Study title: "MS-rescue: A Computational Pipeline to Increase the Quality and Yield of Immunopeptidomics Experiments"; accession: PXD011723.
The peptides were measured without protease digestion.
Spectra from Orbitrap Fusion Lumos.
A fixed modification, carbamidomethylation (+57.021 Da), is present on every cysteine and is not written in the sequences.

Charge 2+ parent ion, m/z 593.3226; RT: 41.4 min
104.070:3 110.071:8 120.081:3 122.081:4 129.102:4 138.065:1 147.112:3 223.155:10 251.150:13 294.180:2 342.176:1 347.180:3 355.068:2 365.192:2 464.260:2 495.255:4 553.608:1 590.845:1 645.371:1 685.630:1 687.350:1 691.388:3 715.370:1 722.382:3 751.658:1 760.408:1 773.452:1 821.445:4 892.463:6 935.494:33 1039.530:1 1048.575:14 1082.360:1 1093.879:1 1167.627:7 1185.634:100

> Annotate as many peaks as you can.
147.112: y1 +K, 294.180: y2 +F, 495.255: y4 +SN, 722.382: y6 +QV, 821.445: y7 +V, 935.494: y8 +N, 1048.575: y9 +L, 251.150: b2 +HL, 365.192: b3 +N, 464.260: b4 +V, 691.388: b6 +QV, 892.463: b8 +SN, 1039.530: b9 +F, 129.102: y1-H2O, 347.180: b3-H2O, 760.408: b7-H2O, 223.155: a2, 1185.634: parent, 342.176: internal-NVQ, 110.071: Imm-H, 120.081: Imm-F

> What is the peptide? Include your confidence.
- HLNVQVSNFK (0.99)

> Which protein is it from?
Protein LYRIC (MTDH, Q86UE4), residues 252 to 261.

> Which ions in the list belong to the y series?
y1, y2, y4, y6, y7, y8 and y9.

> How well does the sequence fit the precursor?
theoretical_mz=593.3224; error=+0.4 ppm.

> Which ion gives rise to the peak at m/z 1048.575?
For m/z 1048.575, the assignment is y9: the last 9 residues (LNVQVSNFK), charge 1+.